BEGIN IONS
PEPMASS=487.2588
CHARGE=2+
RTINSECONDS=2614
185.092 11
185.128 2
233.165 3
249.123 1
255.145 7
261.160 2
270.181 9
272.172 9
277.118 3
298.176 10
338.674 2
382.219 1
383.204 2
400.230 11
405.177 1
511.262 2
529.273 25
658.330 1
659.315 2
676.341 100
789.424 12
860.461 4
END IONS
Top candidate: (+42.01)-AAIFEQPR
Estimated confidence: 99%
Theoretical neutral mass: 972.5029 Da | Matched intensity: 100% | Bond coverage: 6 of 7 | Protein's organism: Chaetomium thermophilum | Precursor neutral mass: 972.503 Da | Residues the ladder does not order: P7-R8
Annotation: 272.172 -> y2, 400.230 -> y3, 529.273 -> y4, 676.341 -> y5, 338.674 -> y5^2, 789.424 -> y6, 860.461 -> y7, 185.092 -> b2, 298.176 -> b3, 255.145 -> y2-NH3, 382.219 -> y3-H2O, 383.204 -> y3-NH3, 511.262 -> y4-H2O, 658.330 -> y5-H2O, 659.315 -> y5-NH3, 270.181 -> a3, 185.128 -> AI internal, 233.165 -> IF-CO internal, 249.123 -> FE-CO internal, 261.160 -> IF internal, 277.118 -> FE internal, 405.177 -> FEQ internal

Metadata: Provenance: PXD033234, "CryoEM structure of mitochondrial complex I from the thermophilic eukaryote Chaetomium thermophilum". Taxon: Thermochaetoides thermophila. Recorded for this sample: material: purified mitochondrial complex I. Proteins were subjected to digestion with trypsin. Run on Orbitrap Fusion Lumos, fragmented with HCD.